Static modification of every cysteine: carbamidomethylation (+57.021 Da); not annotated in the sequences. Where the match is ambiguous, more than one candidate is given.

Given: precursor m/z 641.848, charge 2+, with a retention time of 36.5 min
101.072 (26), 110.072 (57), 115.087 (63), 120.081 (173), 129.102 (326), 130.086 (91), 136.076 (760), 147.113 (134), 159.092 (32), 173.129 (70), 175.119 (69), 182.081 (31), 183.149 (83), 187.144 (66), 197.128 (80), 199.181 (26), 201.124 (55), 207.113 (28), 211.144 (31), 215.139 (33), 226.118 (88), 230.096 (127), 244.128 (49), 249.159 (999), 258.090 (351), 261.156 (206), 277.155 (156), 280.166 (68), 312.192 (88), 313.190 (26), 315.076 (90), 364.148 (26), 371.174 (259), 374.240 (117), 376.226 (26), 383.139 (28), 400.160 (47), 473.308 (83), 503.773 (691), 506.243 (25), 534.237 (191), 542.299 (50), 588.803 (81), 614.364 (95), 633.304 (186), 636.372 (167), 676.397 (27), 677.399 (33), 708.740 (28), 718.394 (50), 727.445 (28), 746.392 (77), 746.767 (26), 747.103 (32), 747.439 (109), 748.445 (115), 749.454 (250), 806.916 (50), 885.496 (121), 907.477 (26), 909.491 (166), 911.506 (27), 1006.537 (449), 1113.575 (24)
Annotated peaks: y1 at 147.113 | y2 at 261.156 | y3 at 374.240 | y4 at 473.308 | y5 at 636.372 | y6 at 749.454 | y7 at 909.491 | y8 at 1006.537 | y8++ at 503.773 | b2 at 277.155 | b4 at 534.237 | y1-H2O at 129.102 | y1-NH3 at 130.086 | y2-NH3 at 244.128 | a2 at 249.159 | a4 at 506.243 | IP-CO internal at 183.149 | IP internal at 211.144 | PC-CO internal at 230.096 | PC internal at 258.090 | IPC internal at 371.174 | IYV internal at 376.226 | PCIYV internal at 633.304 | PCIYVL internal at 746.392 | Y immonium at 136.076
ID: YIPCIYVLNK - 0.99
Molecular formula: C61H95N13O15S | Monoisotopic mass: 1281.6791 Da | Cleavages seen: 8 of 9 | Protein: Developmentally-regulated GTP-binding protein 1 (DRG1, Q9Y295) | Organism: Homo sapiens | Observed mass: 1281.681 Da | Order not fixed by the main ion series: Y1-I2

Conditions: The sample was prepared from Homo sapiens. Experimental condition: run type: fraction series; strain: MHCC97H; material: cells; health: hepatocellular carcinoma; method: Q Exactive, data-dependent LC-MS/MS; fraction: fraction 15. Spectra were acquired by HCD fragmentation.